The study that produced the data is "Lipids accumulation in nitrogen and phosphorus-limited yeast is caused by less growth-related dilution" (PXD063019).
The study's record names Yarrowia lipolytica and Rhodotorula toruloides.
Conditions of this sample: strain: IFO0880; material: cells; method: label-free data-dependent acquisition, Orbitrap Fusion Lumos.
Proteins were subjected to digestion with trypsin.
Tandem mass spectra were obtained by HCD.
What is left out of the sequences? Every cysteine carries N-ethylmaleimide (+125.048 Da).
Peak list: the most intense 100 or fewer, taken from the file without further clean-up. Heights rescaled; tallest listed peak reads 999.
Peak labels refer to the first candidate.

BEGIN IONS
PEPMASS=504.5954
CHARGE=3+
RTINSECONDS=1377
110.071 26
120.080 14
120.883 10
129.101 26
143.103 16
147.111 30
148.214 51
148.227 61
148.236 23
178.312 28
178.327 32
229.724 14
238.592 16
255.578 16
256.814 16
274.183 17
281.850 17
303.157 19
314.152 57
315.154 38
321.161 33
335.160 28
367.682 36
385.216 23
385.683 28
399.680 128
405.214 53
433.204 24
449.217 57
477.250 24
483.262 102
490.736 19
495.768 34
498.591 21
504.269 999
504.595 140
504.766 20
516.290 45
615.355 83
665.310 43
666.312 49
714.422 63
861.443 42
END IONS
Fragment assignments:
| m/z | ion |
|---|---|
| 516.290 | y4 |
| 615.355 | y5 +V |
| 714.422 | y6 +V |
| 385.216 | b3 +LRD |
| 335.160 | b5++ +M[+15.9949]H |
| 399.680 | b6++ +E |
| 449.217 | b7++ +V |
| 483.262 | prec-CH4SO+++ |
| 498.591 | prec-H2O+++ |
| 504.595 | prec+++ |
| 110.071 | H immonium |
Top candidate: LRDM[+15.9949]HEVVLNNR
Assignment confidence: strong
Modifications: oxidation on M4
Calculated monoisotopic mass: 1510.7674 Da
Precursor mass error: -2.0 ppm
Residues whose order the peaks leave open: L1-D3, M4-H5, L9-R12